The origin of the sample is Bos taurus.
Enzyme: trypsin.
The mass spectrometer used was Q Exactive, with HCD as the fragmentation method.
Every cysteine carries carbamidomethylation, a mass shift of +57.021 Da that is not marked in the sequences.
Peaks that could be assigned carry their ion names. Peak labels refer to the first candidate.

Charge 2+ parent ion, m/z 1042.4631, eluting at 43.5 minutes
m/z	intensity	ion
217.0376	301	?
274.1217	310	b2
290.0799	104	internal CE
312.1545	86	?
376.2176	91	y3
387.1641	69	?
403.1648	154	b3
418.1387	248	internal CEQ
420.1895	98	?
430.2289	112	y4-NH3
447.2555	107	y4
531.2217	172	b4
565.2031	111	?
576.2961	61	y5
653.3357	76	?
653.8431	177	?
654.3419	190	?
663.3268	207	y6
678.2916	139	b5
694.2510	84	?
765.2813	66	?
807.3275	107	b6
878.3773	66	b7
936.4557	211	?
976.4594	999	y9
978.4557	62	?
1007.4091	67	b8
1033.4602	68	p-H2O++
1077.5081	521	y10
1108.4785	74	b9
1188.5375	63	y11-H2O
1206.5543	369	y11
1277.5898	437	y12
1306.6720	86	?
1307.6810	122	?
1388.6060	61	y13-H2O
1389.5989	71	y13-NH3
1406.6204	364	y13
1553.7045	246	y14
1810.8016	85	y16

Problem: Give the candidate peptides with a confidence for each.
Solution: ICEQFEAETPTDSEATQK
P(correct): 99%

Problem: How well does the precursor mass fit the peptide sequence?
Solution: The m/z should be 1042.4599 in theory, so the error is +3.1 ppm.

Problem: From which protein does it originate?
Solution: Peroxisomal biogenesis factor 19 (PEX19, Q3SZD1), residues 228 to 245.